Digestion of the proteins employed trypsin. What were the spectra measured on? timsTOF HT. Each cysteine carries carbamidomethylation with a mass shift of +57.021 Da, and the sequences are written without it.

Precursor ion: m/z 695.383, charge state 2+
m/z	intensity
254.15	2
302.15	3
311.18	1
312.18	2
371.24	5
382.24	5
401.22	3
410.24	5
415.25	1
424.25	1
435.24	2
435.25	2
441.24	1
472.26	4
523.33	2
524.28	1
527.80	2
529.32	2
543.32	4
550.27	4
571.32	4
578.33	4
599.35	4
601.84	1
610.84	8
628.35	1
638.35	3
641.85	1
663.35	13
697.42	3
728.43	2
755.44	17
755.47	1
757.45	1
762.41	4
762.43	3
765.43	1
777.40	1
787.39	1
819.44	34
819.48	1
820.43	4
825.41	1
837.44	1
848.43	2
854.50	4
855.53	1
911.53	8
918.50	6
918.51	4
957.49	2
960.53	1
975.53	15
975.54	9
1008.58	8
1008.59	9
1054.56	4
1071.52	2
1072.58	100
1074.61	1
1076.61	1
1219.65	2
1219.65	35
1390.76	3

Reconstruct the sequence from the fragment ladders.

Precursor m/z 695.383 at 2+ works out to 1388.751 Da neutral mass.

The y ions, taken from the C-terminus, build up from water plus a proton (19.018):
y? 435.24: +416.22 = an unread stretch
y? 550.27: +115.03 = D
y? 663.35: +113.08 = L/I
y? 762.41: +99.06 = V
y? 819.44: +57.03 = G
y? 918.51: +99.07 = V
y? 975.53: +57.02 = G
y? 1072.58: +97.05 = P
y? 1219.65: +147.07 = F
Spacing between the final y ion and MH+: 170.11 = a gap that may be A + V, or G + L/I (this step gives no order)

Start at 1.007 (a proton) and follow the b series from the N-terminus:
b? 472.26: +471.25 = an unread stretch
b? 571.32: +99.06 = V
b? 628.35: +57.03 = G

Result: {170.11}FPGVGVLD{416.22}, incomplete where a mass is shown. I and L are not distinguished.

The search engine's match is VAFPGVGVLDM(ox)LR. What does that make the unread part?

Gap 170.11 -> VA (170.106)
Gap 416.22 -> M(ox)LR (416.221)
Whole peptide: calculated 1388.749 Da, measured 1388.751.

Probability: 0.99
Labelled peaks: 1072.58 -> y10, 1219.65 -> y11, 819.44 -> y7, 755.44 -> y7-CH4SO, 975.53 -> y9, 663.35 -> y5, 1008.59 -> y10-CH4SO, 911.53 -> y9-CH4SO, 410.24 -> internal PGVGV, 550.27 -> y4, 1054.56 -> y10-H2O, 918.51 -> y8, 762.41 -> y6, 472.26 -> b5, 599.35 -> y5-CH4SO, 571.32 -> b6, 401.22 -> y7-H2O++, 302.15 -> internal FPG, 523.33 -> internal PGVGVL, 435.24 -> y3, 254.15 -> internal PGV, 628.35 -> b7